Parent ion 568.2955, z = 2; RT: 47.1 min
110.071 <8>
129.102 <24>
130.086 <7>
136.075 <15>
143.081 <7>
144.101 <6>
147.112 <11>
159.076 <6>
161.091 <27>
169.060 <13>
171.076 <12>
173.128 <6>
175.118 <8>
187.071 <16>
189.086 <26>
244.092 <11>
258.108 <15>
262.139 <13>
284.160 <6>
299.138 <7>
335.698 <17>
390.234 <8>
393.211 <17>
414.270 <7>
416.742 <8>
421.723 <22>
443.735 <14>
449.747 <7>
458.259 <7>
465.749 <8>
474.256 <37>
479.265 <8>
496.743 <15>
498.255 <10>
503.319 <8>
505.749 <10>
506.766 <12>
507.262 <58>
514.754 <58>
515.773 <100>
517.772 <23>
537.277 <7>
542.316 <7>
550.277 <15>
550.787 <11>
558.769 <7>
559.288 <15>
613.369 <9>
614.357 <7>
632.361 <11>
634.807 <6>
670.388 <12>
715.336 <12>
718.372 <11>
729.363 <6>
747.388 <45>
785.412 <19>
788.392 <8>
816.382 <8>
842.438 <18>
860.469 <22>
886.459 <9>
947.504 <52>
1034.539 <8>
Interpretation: TSSLDELKDK - 0.99
Modified residues: none; Precursor mass error: -0.3 ppm; Cleavages seen: 9 of 9; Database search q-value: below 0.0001; Taxon: Enterocloster citroniae
Assignments:
  129.102 y1-H2O
  130.086 y1-NH3
  147.112 y1
  161.091 a2
  171.076 b2-H2O
  189.086 b2
  258.108 b3-H2O
  262.139 y2
  390.234 y3
  474.256 y8++
  503.319 y4
  517.772 y9++
  559.288 precursor-H2O++
  632.361 y5
  747.388 y6
  860.469 y7
  947.504 y8
  1034.539 y9

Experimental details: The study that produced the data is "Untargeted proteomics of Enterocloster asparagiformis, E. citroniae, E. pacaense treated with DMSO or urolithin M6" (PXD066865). The sample was digested using trypsin. MS instrument: Orbitrap Fusion.